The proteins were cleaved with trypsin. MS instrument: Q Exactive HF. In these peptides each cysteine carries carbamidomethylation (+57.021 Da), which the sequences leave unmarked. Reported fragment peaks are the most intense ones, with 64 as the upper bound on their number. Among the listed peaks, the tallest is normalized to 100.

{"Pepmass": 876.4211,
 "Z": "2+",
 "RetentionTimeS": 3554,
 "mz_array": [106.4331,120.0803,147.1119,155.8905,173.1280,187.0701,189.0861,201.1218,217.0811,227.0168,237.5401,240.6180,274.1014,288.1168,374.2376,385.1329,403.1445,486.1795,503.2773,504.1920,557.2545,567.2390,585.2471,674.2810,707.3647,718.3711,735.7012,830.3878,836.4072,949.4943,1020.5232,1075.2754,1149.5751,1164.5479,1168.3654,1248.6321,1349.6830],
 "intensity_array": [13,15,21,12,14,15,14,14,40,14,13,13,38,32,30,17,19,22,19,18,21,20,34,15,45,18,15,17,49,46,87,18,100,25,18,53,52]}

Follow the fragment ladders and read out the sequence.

The precursor's neutral mass is 1750.828 Da, given m/z 876.4211 and charge 2+.

The y ions, taken from the C-terminus, build up from water plus a proton (19.018):
y1 147.1119: +128.0941 = K
y3 374.2376: +227.1257 = perhaps A + R, or L/I + N, or Q + V (order unknown)
y4 503.2773: +129.0397 = E
y6 707.3647: +204.0874 = perhaps F + G (order unknown)
y7 836.4072: +129.0425 = E
y8 949.4943: +113.0871 = L/I
y9 1020.5232: +71.0289 = A
y10 1149.5751: +129.0519 = E
y11 1248.6321: +99.0570 = V
y12 1349.6830: +101.0509 = T
From the last y ion to the whole peptide (MH+): 402.15 = a gap, left open

The b-ion series, read from the N-terminus, with a start of 1.007 (one proton):
b2 217.0811: +216.0738 = perhaps D + T, or E + S (order unknown)
b3 274.1014: +57.0203 = G
b4 403.1445: +129.0431 = E
b5 504.1920: +101.0475 = T

From these steps alone: <gap 216.0738>GETVEALE<gap 204.0874>E<gap 227.1257>K. L = Leu or Ile.

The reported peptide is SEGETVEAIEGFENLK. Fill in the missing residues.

SE accounts for the 216.0738 gap (calc. 216.075).
GF accounts for the 204.0874 gap (calc. 204.090).
NL accounts for the 227.1257 gap (calc. 227.127).
Its calculated mass is 1750.826 Da, and the precursor gives 1750.828.

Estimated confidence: 0.99
Annotation: 1149.58 is y10+ | 1020.52 is y9+ | 1248.63 is y11+ | 1349.68 is y12+ | 836.41 is y7+ | 949.49 is y8+ | 707.36 is y6+ | 217.08 is b2+ | 274.10 is b3+ | 585.25 is b6-H2O+ | 288.12 is internal GET | 374.24 is y3+ | 486.18 is b5-H2O+ | 147.11 is y1+ | 503.28 is y4+ | 403.14 is b4+ | 504.19 is b5+ | 385.13 is b4-H2O+ | 187.07 is internal EG | 120.08 is immonium F | 201.12 is internal TV | 189.09 is a2+ | 173.13 is internal TV-CO